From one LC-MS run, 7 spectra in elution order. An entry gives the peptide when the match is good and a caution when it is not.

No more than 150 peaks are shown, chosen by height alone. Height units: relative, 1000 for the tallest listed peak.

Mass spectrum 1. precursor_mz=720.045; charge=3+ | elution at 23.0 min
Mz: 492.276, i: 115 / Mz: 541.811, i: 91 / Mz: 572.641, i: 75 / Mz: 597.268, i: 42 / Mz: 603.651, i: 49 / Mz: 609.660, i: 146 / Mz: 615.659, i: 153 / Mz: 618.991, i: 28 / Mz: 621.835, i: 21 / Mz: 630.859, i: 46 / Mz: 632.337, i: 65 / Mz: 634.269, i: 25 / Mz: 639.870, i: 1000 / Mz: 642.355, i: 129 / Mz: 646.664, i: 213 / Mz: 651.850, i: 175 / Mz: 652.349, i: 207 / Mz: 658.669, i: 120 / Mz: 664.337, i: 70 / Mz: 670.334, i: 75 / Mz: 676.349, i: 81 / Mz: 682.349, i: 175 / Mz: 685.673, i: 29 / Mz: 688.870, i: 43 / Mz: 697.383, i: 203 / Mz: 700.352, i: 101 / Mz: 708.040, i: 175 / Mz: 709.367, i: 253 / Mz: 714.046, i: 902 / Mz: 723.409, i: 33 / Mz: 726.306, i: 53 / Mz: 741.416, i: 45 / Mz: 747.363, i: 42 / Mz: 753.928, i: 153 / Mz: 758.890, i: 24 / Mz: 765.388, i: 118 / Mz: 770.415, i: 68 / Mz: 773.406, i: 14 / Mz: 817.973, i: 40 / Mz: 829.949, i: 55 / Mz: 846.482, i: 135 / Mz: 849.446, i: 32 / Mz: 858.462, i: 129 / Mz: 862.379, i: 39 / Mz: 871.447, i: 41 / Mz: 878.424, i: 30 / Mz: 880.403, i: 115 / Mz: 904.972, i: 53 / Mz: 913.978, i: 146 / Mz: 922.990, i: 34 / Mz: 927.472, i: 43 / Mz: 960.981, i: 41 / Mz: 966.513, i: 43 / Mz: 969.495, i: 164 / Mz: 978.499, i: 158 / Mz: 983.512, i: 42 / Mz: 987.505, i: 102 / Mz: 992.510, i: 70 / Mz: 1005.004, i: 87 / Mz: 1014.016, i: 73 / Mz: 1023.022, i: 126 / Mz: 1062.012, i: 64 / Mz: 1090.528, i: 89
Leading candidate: LAEEGKLDPVVGRQPQIER with an aluminium ion in place of three protons (+23.958 Da) (unlocalised)
Confidence: 90%
Interpreted peaks:
| m/z | ion |
|---|---|
| 639.870 | y_11 2+ |
| 714.046 | p-H2O 3+ |
| 697.383 | y_12 2+ |
| 682.349 | y_18 3+ |
| 978.499 | y_17-H2O 2+ |
| 615.659 | y_16 3+ |
| 753.928 | y_13 2+ |
| 913.978 | y_16-H2O 2+ |
| 846.482 | y_15 2+ |
| 642.355 | y_5 |
| 1023.022 | y_18 2+ |
| 658.669 | y_17 3+ |
| 880.403 | b_8 |
| 492.276 | y_8 2+ |
| 987.505 | y_17 2+ |
| 541.811 | y_9 2+ |
| 1014.016 | y_18-H2O 2+ |
| 992.510 | b_18 2+ |
| 770.415 | y_6 |
| 630.859 | y_11-H2O 2+ |
| 688.870 | y_12-NH3 2+ |
| 966.513 | y_8-NH3 |
| 983.512 | b_18-H2O 2+ |
| 747.363 | b_7-H2O |
| 871.447 | b_16 2+ |
| 817.973 | y_14 2+ |
| 922.990 | y_16 2+ |
| 758.890 | b_14 2+ |

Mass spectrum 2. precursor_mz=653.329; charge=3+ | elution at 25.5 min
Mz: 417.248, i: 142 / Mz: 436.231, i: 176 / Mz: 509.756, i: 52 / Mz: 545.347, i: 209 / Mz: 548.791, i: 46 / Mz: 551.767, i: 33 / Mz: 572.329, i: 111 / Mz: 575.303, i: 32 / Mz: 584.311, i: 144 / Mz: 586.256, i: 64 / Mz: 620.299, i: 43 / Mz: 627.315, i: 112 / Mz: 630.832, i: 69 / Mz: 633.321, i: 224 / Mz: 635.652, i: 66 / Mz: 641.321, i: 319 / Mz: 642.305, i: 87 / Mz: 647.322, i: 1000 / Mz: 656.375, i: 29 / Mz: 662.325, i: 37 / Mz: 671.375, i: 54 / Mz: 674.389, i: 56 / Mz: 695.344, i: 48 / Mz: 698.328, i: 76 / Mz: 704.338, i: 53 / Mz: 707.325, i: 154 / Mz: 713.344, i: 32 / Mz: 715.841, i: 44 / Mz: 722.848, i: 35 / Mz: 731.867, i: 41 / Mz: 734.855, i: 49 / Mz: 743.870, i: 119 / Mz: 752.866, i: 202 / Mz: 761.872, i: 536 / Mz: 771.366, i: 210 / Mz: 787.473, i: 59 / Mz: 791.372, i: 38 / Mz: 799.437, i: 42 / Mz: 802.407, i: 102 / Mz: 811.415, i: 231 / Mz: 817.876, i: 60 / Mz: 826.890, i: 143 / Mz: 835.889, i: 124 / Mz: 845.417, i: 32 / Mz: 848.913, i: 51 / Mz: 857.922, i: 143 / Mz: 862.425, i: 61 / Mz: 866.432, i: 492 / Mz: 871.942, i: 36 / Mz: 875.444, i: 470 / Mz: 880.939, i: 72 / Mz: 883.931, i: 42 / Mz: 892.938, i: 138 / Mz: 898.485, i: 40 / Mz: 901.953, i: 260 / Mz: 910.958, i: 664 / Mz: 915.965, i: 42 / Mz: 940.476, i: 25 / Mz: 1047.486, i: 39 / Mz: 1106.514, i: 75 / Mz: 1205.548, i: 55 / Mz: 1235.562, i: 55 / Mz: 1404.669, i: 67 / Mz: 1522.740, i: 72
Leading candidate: unknown

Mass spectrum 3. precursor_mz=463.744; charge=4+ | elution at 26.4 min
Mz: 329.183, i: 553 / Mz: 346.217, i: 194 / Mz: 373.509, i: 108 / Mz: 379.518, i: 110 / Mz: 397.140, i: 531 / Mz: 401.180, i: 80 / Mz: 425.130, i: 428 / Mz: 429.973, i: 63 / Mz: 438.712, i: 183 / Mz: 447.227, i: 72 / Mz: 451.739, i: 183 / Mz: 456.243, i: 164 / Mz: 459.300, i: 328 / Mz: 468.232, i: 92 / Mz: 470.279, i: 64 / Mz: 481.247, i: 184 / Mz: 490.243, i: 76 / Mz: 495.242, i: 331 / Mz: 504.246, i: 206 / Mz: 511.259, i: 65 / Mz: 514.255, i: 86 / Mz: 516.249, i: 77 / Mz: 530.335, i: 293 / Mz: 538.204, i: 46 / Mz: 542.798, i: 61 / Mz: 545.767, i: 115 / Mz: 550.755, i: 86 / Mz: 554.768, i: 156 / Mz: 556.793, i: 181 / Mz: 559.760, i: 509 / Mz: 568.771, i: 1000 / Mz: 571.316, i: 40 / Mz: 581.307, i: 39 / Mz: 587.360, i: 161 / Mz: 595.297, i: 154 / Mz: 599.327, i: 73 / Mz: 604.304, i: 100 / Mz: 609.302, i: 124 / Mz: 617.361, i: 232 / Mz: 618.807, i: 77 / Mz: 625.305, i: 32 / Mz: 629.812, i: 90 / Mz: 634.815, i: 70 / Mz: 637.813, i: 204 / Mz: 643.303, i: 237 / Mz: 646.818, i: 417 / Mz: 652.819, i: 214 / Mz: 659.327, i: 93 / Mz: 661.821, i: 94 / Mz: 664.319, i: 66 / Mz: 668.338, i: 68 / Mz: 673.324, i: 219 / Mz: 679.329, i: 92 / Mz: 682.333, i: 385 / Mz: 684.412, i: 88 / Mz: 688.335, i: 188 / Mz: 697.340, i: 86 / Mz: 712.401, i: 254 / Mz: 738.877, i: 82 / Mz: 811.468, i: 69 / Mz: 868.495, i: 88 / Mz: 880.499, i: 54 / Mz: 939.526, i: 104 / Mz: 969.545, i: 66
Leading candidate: DREIELRAEVSAIQAK with an aluminium ion in place of three protons (+23.958 Da); the site is not settled
Confidence: 40%
Interpreted peaks:
| m/z | ion |
|---|---|
| 568.771 | b_9 2+ |
| 329.183 | y_3-NH3 |
| 559.760 | b_9-H2O 2+ |
| 459.300 | y_4 |
| 530.335 | y_5 |
| 643.303 | b_5 |
| 617.361 | y_6 |
| 652.819 | b_11-H2O 2+ |
| 346.217 | y_3 |
| 688.335 | b_12-H2O 2+ |
| 609.302 | b_10-H2O 2+ |
| 379.518 | b_9 3+ |
| 661.821 | b_11 2+ |
| 514.255 | b_4 |
| 697.340 | b_12 2+ |
| 401.180 | b_3 |
| 625.305 | b_5-H2O |

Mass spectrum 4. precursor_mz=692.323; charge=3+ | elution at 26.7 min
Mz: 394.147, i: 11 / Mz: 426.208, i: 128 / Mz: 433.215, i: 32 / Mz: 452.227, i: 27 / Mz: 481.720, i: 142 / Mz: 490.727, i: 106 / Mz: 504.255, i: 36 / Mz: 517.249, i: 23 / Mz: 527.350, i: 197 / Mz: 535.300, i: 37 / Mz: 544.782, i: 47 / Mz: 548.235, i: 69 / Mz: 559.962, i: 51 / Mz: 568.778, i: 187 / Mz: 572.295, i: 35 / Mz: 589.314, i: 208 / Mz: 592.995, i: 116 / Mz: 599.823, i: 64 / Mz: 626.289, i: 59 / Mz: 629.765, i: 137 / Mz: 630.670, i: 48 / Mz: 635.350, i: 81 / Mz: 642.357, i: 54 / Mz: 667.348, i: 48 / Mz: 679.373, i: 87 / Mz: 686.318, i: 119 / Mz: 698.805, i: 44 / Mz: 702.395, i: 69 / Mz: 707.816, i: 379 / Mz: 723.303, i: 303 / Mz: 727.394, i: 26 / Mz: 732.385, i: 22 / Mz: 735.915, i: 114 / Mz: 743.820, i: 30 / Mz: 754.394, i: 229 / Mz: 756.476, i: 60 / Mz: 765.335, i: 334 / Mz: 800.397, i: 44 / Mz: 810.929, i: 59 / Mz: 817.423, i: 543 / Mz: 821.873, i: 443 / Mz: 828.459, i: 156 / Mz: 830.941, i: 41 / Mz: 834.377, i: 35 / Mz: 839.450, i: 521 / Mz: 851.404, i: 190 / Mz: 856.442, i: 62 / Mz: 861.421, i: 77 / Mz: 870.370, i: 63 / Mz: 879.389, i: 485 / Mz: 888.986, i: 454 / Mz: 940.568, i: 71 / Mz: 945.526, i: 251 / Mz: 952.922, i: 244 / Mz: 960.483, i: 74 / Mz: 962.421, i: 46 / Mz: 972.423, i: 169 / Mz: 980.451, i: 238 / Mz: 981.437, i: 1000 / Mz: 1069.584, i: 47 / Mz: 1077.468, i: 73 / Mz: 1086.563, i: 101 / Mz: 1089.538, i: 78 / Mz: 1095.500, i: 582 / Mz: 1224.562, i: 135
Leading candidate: RIGFDLDYDEKD[Dehydrated]SSYNR
Confidence: 85%
Cleavages seen: 9 of 16; Residues whose order the peaks leave open: R1-D5, Y15-R17
Interpreted peaks:
| m/z | ion |
|---|---|
| 1095.500 | b_9 |
| 817.423 | b_7 |
| 723.303 | y_6 |
| 980.451 | y_8 |
| 589.314 | b_5 |
| 851.404 | y_7 |
| 481.720 | y_8-H2O 2+ |
| 629.765 | y_10 2+ |
| 1224.562 | b_10 |
| 426.208 | y_7 2+ |
| 686.318 | p-H2O 3+ |
| 490.727 | y_8 2+ |
| 1077.468 | y_9-H2O |
| 702.395 | b_6 |
| 548.235 | y_9 2+ |
| 626.289 | y_5 |
| 962.421 | y_8-H2O |
| 800.397 | b_7-NH3 |
| 834.377 | y_7-NH3 |
| 572.295 | b_5-NH3 |
| 743.820 | y_12 2+ |
| 452.227 | y_3 |

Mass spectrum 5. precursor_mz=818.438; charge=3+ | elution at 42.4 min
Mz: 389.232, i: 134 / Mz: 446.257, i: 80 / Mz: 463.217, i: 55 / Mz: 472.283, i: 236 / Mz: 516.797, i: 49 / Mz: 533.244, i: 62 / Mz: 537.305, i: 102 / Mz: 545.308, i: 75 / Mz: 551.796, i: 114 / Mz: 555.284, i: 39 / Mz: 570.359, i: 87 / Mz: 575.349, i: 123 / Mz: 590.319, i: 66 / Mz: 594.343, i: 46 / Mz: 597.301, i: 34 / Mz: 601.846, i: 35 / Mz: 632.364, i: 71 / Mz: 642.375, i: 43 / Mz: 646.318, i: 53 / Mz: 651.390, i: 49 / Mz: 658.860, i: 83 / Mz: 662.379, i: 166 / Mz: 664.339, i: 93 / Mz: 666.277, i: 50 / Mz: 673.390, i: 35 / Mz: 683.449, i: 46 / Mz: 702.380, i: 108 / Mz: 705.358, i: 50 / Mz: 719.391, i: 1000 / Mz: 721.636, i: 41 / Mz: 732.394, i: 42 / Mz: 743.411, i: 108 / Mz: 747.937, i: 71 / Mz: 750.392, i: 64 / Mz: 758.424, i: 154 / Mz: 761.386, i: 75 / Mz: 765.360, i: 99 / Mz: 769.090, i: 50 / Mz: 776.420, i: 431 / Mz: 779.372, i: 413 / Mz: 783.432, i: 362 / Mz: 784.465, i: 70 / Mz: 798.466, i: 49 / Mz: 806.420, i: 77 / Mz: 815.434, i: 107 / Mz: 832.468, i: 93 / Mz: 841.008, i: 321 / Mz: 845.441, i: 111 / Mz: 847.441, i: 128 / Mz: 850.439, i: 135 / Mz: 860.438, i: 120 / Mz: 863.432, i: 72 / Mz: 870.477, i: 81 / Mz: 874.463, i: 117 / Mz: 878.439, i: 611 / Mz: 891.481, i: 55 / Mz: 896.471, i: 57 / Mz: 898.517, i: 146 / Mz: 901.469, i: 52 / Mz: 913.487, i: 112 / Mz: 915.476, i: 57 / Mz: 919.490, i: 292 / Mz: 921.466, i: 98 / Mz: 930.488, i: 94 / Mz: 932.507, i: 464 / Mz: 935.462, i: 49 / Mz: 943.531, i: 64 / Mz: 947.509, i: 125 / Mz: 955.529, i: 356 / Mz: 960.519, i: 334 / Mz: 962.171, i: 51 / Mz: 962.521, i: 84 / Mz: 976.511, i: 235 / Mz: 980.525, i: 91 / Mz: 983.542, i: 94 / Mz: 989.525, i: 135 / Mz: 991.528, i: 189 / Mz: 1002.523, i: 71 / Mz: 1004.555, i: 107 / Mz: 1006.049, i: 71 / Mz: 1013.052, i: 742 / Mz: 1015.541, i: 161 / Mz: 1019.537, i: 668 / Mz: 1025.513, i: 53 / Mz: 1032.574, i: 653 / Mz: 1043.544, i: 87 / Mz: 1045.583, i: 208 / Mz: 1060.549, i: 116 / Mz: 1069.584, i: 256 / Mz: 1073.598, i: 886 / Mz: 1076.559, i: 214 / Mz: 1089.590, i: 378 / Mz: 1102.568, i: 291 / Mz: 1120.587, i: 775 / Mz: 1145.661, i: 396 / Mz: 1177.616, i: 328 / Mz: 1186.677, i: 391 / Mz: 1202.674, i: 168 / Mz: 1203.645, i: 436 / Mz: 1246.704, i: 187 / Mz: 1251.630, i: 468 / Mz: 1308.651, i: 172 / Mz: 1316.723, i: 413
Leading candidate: TVDFKNTLLIM[Carbamidomethyl]TSNVGSSVIEK
Confidence: 65%
Also possible: TVDFK[Carbamidomethyl]NTLLIMTSNVGSSVIEK (5%)
These differ only in where the modification sits.
Interpreted peaks, assuming the first:
| m/z | ion |
|---|---|
| 719.391 | y_7 |
| 1120.587 | y_11 |
| 1019.537 | y_10 |
| 1032.574 | b_9 |
| 932.507 | y_9 |
| 1145.661 | b_10 |
| 1089.590 | b_20 2+ |
| 919.490 | b_8 |
| 1102.568 | y_11-H2O |
| 1069.584 | y_19 2+ |
| 1308.651 | y_12 |
| 662.379 | y_6 |
| 1015.541 | b_9-NH3 |
| 575.349 | y_5 |
| 551.796 | y_11-H2O 2+ |
| 1002.523 | y_10-NH3 |
| 915.476 | y_9-NH3 |
| 896.471 | b_16 2+ |
| 463.217 | b_4 |
| 646.318 | y_12-NH3 2+ |
| 901.469 | b_8-H2O |
| 705.358 | b_6 |
| 516.797 | b_9 2+ |

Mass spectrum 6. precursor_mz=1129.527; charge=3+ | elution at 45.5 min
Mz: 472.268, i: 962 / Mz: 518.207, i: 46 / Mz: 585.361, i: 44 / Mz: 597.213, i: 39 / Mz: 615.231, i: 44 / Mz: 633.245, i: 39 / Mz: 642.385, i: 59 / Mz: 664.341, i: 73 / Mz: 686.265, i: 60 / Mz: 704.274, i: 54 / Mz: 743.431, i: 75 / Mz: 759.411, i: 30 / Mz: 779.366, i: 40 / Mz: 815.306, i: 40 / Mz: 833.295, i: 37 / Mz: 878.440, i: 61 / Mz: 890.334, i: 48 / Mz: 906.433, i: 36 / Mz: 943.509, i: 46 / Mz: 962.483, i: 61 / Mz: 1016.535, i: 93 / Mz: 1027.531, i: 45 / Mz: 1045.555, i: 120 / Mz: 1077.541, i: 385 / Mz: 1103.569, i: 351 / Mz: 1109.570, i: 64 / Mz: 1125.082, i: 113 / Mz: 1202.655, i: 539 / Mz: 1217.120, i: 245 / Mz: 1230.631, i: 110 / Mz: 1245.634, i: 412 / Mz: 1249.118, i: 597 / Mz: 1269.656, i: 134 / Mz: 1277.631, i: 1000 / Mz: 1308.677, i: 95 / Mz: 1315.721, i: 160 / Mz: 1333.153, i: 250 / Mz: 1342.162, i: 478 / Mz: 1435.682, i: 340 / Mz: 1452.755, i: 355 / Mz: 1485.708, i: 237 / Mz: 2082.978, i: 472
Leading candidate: AESETGEEGPM[Oxidation]VTES[Formyl]DIQHIVSSWTGIPVEK
Confidence: 65%
Also possible: AESETGEEGPM[Oxidation]VT[Formyl]ESDIQHIVSSWTGIPVEK (20%)
These differ only in where the modification sits.
Interpreted peaks, assuming the first:
| m/z | ion |
|---|---|
| 1277.631 | y_23 2+ |
| 472.268 | y_4 |
| 1249.118 | y_22 2+ |
| 1202.655 | y_11 |
| 1342.162 | y_24 2+ |
| 1245.634 | y_23-CH4SO 2+ |
| 1077.541 | y_19 2+ |
| 1452.755 | y_13 |
| 1103.569 | y_10 |
| 1333.153 | y_24-H2O 2+ |
| 1217.120 | y_22-CH4SO 2+ |
| 1485.708 | y_27 2+ |
| 1315.721 | y_12 |
| 1016.535 | y_9 |
| 743.431 | y_7 |
| 962.483 | y_17 2+ |
| 686.265 | b_7-H2O |
| 642.385 | y_6 |
| 704.274 | b_7 |
| 890.334 | b_9 |
| 518.207 | b_5 |
| 585.361 | y_5 |
| 815.306 | b_8-H2O |

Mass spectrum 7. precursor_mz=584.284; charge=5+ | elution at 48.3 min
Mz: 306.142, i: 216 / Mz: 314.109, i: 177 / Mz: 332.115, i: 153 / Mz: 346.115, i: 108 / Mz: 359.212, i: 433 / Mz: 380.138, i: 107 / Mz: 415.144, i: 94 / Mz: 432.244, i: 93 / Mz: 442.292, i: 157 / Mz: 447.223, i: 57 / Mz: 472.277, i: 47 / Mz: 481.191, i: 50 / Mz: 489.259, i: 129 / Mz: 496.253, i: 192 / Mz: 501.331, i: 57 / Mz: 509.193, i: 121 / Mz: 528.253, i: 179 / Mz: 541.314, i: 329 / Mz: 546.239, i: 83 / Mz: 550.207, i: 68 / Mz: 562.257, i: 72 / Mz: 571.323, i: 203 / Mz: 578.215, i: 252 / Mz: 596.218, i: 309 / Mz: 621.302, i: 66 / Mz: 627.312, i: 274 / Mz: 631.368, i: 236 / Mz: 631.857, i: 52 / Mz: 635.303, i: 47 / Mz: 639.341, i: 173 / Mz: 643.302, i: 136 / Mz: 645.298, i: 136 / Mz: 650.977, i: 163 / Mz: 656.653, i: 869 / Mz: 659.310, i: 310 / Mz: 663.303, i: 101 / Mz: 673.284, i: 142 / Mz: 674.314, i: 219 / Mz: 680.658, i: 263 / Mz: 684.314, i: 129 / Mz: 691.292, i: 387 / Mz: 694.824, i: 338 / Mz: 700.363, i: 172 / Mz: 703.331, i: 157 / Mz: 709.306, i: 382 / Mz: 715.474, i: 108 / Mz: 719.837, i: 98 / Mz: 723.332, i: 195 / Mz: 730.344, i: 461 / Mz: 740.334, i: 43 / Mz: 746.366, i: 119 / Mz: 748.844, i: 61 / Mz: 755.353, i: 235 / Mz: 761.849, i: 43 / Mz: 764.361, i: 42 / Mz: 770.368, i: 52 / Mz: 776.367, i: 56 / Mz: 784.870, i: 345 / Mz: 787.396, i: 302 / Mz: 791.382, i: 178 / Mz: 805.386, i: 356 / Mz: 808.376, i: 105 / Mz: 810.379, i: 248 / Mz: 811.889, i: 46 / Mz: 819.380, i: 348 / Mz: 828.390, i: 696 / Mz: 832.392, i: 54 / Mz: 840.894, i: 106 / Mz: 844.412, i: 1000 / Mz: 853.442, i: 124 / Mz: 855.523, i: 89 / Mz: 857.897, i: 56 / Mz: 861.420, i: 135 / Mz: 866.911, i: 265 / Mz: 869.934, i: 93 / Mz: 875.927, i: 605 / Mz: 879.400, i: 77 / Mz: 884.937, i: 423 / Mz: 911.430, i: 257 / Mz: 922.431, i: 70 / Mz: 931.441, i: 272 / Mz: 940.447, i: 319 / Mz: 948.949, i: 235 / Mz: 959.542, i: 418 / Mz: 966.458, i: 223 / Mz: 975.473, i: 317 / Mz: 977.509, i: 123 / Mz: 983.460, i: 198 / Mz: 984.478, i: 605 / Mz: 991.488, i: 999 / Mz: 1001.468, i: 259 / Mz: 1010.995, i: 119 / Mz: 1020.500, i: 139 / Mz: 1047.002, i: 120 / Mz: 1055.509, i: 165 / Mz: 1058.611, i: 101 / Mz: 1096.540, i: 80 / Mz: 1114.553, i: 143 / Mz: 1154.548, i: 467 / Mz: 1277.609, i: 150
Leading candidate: YTDESLVAAAQLSYQYISDRFLPDK with an aluminium ion in place of three protons (+23.958 Da) (unlocalised)
Confidence: 90%
Interpreted peaks:
| m/z | ion |
|---|---|
| 656.653 | y_16 3+ |
| 828.390 | y_13 2+ |
| 875.927 | y_14-H2O 2+ |
| 984.478 | y_16 2+ |
| 884.937 | y_14 2+ |
| 691.292 | b_6-H2O |
| 709.306 | b_6 |
| 819.380 | y_13-H2O 2+ |
| 784.870 | y_12 2+ |
| 694.824 | y_11-NH3 2+ |
| 940.447 | y_15-NH3 2+ |
| 975.473 | y_16-H2O 2+ |
| 596.218 | b_5 |
| 1001.468 | y_8 |
| 578.215 | b_5-H2O |
| 948.949 | y_15 2+ |
| 983.460 | y_8-H2O |
| 1055.509 | y_18 2+ |
| 703.331 | y_11 2+ |
| 1277.609 | y_10 |
| 1114.553 | y_9 |
| 643.302 | y_5 |
| 509.193 | b_4 |
| 1047.002 | y_18-NH3 2+ |
| 1010.995 | y_17-H2O 2+ |
| 808.376 | b_7 |
| 1096.540 | y_9-H2O |
| 879.400 | b_8 |
| 776.367 | y_12-NH3 2+ |
| 481.191 | a_4 |

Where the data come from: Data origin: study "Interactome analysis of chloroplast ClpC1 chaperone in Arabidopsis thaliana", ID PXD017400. The sample comes from Arabidopsis thaliana. Sample conditions: material: rosette leaf, StrepTactin affinity eluate. For digestion, trypsin was used. These spectra were measured on Q Exactive.